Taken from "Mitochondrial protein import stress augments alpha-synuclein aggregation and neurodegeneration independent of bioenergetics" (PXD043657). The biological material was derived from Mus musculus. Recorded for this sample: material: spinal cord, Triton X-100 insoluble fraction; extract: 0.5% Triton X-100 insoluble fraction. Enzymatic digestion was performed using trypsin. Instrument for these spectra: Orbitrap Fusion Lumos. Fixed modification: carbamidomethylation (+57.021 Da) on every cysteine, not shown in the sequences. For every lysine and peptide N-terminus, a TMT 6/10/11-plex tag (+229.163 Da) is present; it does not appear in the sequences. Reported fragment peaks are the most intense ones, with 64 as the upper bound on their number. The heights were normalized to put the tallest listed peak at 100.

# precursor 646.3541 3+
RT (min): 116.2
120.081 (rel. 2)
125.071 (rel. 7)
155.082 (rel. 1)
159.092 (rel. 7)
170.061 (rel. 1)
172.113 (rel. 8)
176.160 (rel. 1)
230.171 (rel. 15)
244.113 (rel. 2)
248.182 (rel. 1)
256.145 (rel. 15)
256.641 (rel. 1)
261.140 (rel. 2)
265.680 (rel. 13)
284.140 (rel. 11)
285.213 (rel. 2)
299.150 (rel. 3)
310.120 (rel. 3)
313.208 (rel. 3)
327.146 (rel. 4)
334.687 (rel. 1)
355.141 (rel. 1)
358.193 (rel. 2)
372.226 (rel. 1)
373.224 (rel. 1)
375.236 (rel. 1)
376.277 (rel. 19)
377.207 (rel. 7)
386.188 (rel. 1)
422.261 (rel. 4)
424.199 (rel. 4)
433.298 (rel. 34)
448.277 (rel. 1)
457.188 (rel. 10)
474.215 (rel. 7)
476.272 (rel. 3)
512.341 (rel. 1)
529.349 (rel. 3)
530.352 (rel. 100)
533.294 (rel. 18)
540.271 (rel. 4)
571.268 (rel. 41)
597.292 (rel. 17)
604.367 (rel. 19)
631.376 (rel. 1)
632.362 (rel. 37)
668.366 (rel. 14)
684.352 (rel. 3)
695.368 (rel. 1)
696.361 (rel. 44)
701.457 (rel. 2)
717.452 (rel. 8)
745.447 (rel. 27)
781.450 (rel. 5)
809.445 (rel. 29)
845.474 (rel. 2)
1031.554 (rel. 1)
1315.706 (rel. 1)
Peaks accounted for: y(1) at 376.277; y(2) at 433.298; y(3) at 530.352; y(3)^2 at 265.680; y(6) at 845.474; y(7) at 1031.554; b(1) at 377.207; b(2) at 540.271; b(3) at 597.292; b(4) at 696.361; b(5) at 809.445; y(3)-H2O at 512.341; b(2)-CH4SO at 476.272; b(3)-CH4SO at 533.294; b(4)-CH4SO at 632.362; b(5)-CH4SO at 745.447; a(4) at 668.366; a(5) at 781.450; PG internal at 155.082; PW-CO internal at 256.145; PW internal at 284.140; WN[-17.0265]A internal at 355.141; imm(F) at 120.081; imm(W) at 159.092; intact tag at 230.171
Ranked matches:
- M[+15.9949]YGVLPWN[-17.0265]AFPGK - 0.70
Measured neutral mass: 1936.040 Da